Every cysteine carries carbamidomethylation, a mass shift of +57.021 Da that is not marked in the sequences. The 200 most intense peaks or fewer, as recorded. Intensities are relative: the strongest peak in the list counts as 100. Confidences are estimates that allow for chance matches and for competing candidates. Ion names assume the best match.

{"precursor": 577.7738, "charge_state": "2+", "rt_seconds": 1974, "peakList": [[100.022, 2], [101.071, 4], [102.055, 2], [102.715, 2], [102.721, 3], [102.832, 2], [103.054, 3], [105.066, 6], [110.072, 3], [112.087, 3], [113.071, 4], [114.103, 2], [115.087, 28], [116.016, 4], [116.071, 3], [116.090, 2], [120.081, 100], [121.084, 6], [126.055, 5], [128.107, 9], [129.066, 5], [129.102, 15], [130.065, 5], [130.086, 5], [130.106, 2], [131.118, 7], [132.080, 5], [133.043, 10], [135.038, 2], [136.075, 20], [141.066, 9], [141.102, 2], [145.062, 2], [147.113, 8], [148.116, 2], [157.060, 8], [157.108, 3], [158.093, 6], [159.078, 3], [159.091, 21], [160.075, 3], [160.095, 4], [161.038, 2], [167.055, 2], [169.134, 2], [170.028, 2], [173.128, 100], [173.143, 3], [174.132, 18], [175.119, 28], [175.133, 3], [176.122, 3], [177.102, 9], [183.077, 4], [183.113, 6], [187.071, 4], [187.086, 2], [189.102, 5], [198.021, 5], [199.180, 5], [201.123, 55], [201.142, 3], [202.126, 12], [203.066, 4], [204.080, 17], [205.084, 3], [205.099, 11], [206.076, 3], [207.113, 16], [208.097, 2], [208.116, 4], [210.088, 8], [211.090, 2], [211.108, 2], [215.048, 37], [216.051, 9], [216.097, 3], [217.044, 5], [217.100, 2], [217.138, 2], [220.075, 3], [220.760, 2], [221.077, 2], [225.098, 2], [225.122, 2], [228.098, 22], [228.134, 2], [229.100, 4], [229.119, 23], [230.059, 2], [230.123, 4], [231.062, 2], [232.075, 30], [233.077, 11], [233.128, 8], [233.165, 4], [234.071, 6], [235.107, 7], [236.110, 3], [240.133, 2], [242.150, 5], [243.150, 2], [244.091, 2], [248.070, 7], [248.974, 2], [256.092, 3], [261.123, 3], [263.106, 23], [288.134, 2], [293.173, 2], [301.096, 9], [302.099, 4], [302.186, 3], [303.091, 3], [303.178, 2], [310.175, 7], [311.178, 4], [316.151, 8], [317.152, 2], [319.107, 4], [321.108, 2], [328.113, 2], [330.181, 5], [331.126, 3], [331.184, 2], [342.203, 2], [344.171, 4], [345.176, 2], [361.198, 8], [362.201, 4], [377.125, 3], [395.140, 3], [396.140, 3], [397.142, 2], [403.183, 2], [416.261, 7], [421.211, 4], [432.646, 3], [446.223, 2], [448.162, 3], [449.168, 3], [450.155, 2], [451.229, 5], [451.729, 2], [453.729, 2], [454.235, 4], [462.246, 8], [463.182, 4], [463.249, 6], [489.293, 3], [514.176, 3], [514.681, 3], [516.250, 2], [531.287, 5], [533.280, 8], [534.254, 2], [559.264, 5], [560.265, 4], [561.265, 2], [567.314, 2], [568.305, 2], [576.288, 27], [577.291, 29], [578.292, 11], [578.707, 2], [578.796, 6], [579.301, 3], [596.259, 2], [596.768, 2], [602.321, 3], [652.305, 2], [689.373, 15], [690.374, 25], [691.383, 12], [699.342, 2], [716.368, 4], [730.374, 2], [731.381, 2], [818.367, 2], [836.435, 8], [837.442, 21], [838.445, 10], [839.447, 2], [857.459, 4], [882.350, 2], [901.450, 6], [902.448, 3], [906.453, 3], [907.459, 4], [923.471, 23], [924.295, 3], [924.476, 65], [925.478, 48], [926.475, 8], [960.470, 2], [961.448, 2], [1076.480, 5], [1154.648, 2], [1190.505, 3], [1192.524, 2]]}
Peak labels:
120.081 → immonium F
232.075 → b2
175.119 → y1
923.471 → y7
159.091 → immonium W
204.080 → a2
689.373 → y5
233.077 → b2 isotope
133.043 → immonium C(cam)
301.096 → b3-H2O
462.246 → y3
361.198 → y2
836.435 → y6
121.084 → immonium F isotope
158.093 → y1-NH3
559.264 → y4-NH3
344.171 → y2-NH3
362.201 → y2 isotope
302.099 → b3-H2O isotope
319.107 → b3
160.095 → immonium W isotope
907.459 → y7-NH3 isotope
448.162 → b4-H2O
906.453 → y7-NH3
395.140 → int(CSF)
176.122 → y1 isotope
112.087 → immonium R-NH3
377.125 → int(CSF-H2O)
205.084 → a2 isotope
157.108 → y1-H2O
453.729 → y7-NH3++
Best candidate: ACSFINTWR (confidence 99%)
Monoisotopic mass: 1153.5339 Da
Error: -0.7 ppm
Matched intensity: 24%
Backbone bonds with an ion: 6 of 8
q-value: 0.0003
Organism: Salmo salar
Measured neutral mass: 1153.533 Da
Stretches of unproven order: A1-C2, I5-N6
Likely co-fragmented peptide: SIDLLDDTEYKEYK (3+, m/z 577.95): y1 147.113, b2 201.123, y2 310.175, b3 316.151, y4 567.314, y5 730.374, y7 960.470

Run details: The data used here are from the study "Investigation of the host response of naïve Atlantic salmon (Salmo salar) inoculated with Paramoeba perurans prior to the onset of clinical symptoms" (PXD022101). Species of origin: Salmo salar. Recorded for this sample: material: blood serum. Digest: trypsin. Instrument: Q Exactive (fragmentation by HCD).